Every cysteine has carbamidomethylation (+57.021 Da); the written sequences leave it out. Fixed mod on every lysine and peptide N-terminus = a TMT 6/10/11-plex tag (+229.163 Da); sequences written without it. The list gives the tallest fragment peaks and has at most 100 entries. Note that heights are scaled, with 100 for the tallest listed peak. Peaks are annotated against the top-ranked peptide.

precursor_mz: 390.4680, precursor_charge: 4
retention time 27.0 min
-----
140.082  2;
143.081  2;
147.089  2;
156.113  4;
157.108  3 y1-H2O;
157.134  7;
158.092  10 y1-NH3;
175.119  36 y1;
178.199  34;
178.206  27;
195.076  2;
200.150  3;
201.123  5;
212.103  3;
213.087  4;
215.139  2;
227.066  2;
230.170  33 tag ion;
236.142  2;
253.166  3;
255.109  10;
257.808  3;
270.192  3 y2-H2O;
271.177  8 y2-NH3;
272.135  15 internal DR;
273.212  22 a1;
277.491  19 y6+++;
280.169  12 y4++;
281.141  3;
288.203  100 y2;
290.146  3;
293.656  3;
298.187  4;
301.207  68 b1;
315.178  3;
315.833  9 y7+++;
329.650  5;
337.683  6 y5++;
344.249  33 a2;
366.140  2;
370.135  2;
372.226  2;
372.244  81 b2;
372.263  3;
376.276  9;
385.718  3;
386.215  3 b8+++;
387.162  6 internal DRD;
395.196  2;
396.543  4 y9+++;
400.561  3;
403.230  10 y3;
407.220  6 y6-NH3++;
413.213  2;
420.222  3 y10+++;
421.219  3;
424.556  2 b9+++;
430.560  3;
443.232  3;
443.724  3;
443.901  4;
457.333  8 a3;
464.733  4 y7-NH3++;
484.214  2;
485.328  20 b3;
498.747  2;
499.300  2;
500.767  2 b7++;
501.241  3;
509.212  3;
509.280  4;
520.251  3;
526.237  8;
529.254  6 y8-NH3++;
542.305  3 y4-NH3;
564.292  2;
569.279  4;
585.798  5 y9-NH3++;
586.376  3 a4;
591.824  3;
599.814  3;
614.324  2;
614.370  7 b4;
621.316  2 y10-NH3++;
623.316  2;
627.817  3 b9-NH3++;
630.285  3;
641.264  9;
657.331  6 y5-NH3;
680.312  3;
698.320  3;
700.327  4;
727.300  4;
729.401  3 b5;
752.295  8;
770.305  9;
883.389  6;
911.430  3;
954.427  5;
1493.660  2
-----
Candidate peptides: {"AALEDRDRDLR": "99%"}
Mods: only the fixed ones
Formula: C61[13C]4H112N21[15N]O22
Precursor error: +0.2 ppm
Intensity explained: 66%
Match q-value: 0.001
Species: Mus musculus
Precursor neutral mass: 1557.843 Da
Order not shown by the fragments: none

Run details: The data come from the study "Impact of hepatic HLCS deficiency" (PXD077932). The sample was taken from Mus musculus. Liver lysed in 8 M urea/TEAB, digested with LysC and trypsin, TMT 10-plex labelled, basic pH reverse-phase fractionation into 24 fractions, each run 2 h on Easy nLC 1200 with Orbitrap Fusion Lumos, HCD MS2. Sample details: run type: fraction series; material: liver; genotype: Hlcs floxed; time: 24 h fasted; tmt mix: eGFP-injected control and iCre-injected Hlcs liver knockout; fraction: 7. Proteins were digested with trypsin. Note that the data were acquired on Orbitrap Fusion Lumos with HCD fragmentation.